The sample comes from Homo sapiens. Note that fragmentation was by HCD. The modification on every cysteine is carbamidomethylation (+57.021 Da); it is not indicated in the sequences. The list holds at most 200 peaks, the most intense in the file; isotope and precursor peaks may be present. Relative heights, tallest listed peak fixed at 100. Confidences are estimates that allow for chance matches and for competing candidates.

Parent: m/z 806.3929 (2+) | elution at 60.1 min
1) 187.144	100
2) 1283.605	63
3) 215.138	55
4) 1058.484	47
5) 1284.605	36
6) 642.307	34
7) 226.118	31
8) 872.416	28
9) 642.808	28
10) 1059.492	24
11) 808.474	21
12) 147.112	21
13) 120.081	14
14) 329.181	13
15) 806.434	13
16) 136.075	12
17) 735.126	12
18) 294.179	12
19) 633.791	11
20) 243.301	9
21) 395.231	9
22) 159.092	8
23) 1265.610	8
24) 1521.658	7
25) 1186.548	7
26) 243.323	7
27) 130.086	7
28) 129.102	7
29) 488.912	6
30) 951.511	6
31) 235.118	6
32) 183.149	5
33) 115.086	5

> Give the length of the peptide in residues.
A total of 13 residues.

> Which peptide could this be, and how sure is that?
TLNPQWNESFTFK 99%

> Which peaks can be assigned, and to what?
immonium F 120.081
y_1-H2O 129.102
y_1-NH3 130.086
y_1 147.112
immonium W 159.092
a_2 187.144
b_2 215.138
PQ internal 226.118
y_2 294.179
b_3 329.181
y_3 395.231
y_10-NH3^2 633.791
y_10^2 642.307
y_10^2+i 642.808
y_7 872.416
y_8 1058.484
y_8+i 1059.492
y_9 1186.548
y_10-H2O 1265.610
y_10 1283.605
y_10+i 1284.605

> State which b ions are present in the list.
b2 and b3.

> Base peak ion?
mz=187.144; ion=a_2; description=the first 2 residues (TL), charge 1+, minus CO

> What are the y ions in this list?
y1, y2, y3, y7, y8, y9 and y10.

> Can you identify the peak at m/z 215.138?
The annotation at m/z 215.138 is b_2, which stands for the first 2 residues (TL), charge 1+.